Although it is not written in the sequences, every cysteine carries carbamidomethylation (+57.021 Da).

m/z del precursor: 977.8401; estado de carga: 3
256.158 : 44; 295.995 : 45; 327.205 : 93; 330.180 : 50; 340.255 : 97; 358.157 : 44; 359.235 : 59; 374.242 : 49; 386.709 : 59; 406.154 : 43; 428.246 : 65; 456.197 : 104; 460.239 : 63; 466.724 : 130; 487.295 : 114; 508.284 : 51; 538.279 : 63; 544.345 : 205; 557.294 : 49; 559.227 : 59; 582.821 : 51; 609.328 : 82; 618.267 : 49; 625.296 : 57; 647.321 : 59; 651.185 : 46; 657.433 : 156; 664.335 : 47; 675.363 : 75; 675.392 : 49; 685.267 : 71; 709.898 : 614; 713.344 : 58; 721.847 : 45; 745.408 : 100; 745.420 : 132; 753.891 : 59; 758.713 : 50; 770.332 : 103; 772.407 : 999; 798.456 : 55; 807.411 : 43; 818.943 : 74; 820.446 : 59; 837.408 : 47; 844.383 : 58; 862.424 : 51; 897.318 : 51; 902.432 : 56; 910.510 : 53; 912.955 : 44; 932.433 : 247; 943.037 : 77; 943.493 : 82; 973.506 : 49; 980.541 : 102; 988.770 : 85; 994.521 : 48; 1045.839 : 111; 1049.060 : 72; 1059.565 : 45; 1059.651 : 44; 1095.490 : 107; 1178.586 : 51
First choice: ILIFGLFEETALAAFLSYCPGMGAALR - 90%
PTMs: only the fixed ones | Mass error: -3.1 ppm | Intensity explained: 39% | Bonds covered: 10 of 26 | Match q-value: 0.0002 | Protein match: Sodium/potassium-transporting ATPase subunit alpha-1 (Atp1a1, P06685) | Measured neutral mass: 2930.498 Da
Identified fragments: 359.235 = y3, 487.295 = y5, 675.363 = y7, 772.407 = y8, 386.709 = y8++, 932.433 = y9, 466.724 = y9++, 1095.490 = y10, 721.847 = y13++, 340.255 = b3, 544.345 = b5, 657.433 = b6, 713.344 = y13-NH3++, 374.242 = LIF internal

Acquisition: The sample is from Rattus norvegicus. CA1 homogenized in SDS lysis buffer with NEM; K27 polyubiquitin immunoprecipitation on magnetic streptavidin beads; S-Trap trypsin digestion; LC-ESI-MS/MS on timsTOF Flex, ddaPASEF, duplicate injections. The sample: strain: Sprague-Dawley; material: dorsal hippocampus CA1; extract: K27 polyubiquitin immunoprecipitation; sex: female. The enzyme used for digestion was trypsin. Acquired on Bruker Daltonics timsTOF series.